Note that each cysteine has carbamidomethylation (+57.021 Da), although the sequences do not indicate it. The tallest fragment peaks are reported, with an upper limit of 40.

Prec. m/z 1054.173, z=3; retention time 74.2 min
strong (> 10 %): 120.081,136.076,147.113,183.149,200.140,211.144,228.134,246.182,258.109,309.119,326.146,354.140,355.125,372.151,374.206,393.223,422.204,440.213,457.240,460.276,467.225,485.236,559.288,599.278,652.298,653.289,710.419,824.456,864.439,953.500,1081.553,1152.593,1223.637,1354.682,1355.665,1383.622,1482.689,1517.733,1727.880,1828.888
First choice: EGANINAQSQN(+0.98)GFTPLYMAAQENHIDVVK (confidence 75%) / EGANINAQSQ(+0.98)NGFTPLYMAAQENHIDVVK (confidence 10%) / EGANINAQ(+0.98)SQNGFTPLYMAAQENHIDVVK (confidence 10%)
Protein: Ankyrin-2 (ANK2, Q01484)
Residues: 119-147
Organism: Homo sapiens
Interpreted peaks (first sequence):
mz,ion
1223.637,y11
1727.880,y15
372.151,b4
1354.682,y12
354.140,b4-H2O
1152.593,y10
1517.733,y13
374.206,PLY internal
467.225,b5-H2O
147.113,y1
136.076,imm Y
460.276,y4
211.144,PL internal
120.081,imm F
824.456,y7
183.149,PL-CO internal
246.182,y2
1081.553,y9
864.439,y15²⁺
710.419,y6
355.125,b4-NH3
653.289,b7-NH3
200.140,NI-CO internal
228.134,NI internal
457.240,a5
652.298,b7-H2O
485.236,b5
258.109,b3
953.500,y8
599.278,b6

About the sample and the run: Material from Homo sapiens was analysed. Sample details: clinical group: histologically normal; time: adult; material: testis; extract: basic reversed-phase peptide fractionation; method: basic reversed-phase fractionation, LTQ Orbitrap Elite; fraction: 11. Proteolytic enzyme: trypsin. Fragmented using HCD.